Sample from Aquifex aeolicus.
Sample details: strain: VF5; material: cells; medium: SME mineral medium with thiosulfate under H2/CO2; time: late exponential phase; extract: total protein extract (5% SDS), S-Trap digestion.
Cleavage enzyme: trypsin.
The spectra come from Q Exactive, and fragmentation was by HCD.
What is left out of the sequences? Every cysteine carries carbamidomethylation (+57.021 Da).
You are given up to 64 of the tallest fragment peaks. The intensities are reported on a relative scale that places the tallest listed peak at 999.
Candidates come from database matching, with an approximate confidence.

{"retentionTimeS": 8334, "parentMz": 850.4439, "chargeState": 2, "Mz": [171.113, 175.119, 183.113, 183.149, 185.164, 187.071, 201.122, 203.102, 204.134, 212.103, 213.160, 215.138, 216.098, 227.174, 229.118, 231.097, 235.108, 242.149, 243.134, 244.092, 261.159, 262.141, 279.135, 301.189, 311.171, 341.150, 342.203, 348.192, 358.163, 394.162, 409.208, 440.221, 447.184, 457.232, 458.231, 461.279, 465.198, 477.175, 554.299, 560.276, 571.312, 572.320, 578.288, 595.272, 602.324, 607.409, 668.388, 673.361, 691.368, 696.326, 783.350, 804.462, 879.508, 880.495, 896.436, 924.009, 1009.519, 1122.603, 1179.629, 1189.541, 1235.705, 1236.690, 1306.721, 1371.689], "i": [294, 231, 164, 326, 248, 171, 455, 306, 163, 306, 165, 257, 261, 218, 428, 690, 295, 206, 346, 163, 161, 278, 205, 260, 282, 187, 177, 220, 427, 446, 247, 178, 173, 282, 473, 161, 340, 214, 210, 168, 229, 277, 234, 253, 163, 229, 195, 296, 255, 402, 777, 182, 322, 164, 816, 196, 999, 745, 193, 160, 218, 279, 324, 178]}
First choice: TEYALLLLSTGEFDK (99%)
Mass error: +1.0 ppm; Share of listed intensity explained: 52%; Bonds covered: 11 of 14; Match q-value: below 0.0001; Observed mass: 1698.873 Da
Assigned peaks:
internal-LS-H2O	183.113
internal-GE	187.071
internal-LS	201.122
a(2)	203.102
internal-LL	227.174
b(2)	231.097
internal-YA	235.108
y(2)	262.141
internal-YAL	348.192
b(3)	394.162
y(3)	409.208
b(4)-H2O	447.184
internal-YALL	461.279
b(4)	465.198
b(5)-H2O	560.276
b(5)	578.288
y(5)	595.272
b(6)-H2O	673.361
b(6)	691.368
y(6)	696.326
y(7)	783.350
b(7)	804.462
y(8)	896.436
y(9)	1009.519
y(10)	1122.603
y(11)	1235.705
y(12)	1306.721